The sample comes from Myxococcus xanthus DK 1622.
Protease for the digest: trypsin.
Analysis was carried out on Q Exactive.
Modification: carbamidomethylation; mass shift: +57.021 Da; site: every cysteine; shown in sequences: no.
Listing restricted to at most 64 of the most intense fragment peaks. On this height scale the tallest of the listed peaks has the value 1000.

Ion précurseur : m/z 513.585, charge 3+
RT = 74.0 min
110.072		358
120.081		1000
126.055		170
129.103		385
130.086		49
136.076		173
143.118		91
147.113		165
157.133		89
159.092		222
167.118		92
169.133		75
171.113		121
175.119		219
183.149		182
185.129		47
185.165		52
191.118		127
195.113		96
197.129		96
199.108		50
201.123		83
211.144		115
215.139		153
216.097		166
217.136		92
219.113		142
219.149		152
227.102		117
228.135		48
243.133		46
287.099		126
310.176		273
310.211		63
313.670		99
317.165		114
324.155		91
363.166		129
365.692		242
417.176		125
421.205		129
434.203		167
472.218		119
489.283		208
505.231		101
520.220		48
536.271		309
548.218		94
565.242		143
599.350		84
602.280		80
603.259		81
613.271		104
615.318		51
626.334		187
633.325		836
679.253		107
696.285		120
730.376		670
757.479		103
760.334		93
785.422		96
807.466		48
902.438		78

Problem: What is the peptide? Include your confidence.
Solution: TNFAMMIPPPEYK
Estimated confidence: very high

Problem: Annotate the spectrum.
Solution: 147.113: y1 | 310.176: y2 | 536.271: y4 | 633.325: y5 | 317.165: y5^2+ | 730.376: y6 | 365.692: y6^2+ | 216.097: b2 | 363.166: b3 | 434.203: b4 | 565.242: b5 | 696.285: b6 | 129.103: y1-18 | 130.086: y1-17 | 421.205: y3-18 | 615.318: y5-18 | 417.176: b4-17 | 548.218: b5-17 | 679.253: b6-17 | 167.118: internal-PP-28 | 183.149: internal-IP-28 | 191.118: internal-FA-28 | 195.113: internal-PP | 199.108: internal-PE-28 | 211.144: internal-IP | 219.113: internal-FA | 227.102: internal-PE | 324.155: internal-PPE | 120.081: imm. F | 136.076: imm. Y

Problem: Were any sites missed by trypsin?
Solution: The peptide contains none.